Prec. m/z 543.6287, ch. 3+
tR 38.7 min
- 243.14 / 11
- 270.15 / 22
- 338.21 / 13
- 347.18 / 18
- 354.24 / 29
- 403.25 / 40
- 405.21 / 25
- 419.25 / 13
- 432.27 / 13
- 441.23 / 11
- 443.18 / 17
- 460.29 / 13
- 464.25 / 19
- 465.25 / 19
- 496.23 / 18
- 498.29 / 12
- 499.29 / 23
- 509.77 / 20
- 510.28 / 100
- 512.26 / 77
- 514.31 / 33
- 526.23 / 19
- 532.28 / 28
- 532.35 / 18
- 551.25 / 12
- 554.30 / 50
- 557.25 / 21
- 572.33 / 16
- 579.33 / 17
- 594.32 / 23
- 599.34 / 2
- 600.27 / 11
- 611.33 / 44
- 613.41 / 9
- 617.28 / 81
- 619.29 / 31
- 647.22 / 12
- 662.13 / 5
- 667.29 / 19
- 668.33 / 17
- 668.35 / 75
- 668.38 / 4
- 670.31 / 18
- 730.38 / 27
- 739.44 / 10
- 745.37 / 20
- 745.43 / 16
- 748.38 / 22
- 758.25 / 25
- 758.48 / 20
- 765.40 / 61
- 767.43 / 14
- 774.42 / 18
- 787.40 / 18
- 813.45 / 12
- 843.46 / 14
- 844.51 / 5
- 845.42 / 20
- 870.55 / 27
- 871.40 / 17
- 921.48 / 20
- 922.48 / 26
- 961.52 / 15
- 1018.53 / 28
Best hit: NHLFVPGPVNIHER 99%
Mods: none
Molecular formula: C74H113N23O19
Calculated monoisotopic mass: 1627.8583 Da
Mass error: +3.7 ppm
Matched intensity: 33%
Bond coverage: 8 of 13
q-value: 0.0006
Taxon: Chlamydomonas reinhardtii
Order not fixed by the main ion series: N1-F4, H12-R14
Matched peaks: b3-18 = 347.18, y3 = 441.23, int. PGPVN = 465.25, y9(2+) = 509.77, b4 = 512.26, y4 = 554.30, b5 = 611.33, y5 = 668.35, b7-17 = 748.38, b7 = 765.40, y6 = 767.43, b8-17 = 845.42, y8 = 921.48, b9 = 961.52, y9 = 1018.53

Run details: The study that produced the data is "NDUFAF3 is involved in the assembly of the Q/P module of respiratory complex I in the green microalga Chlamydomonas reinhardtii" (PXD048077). The origin of the sample is Chlamydomonas reinhardtii. Sample details: material: purified mitochondria; extract: immunoprecipitation eluate. Enzyme: trypsin. Instrument of acquisition: Q Exactive.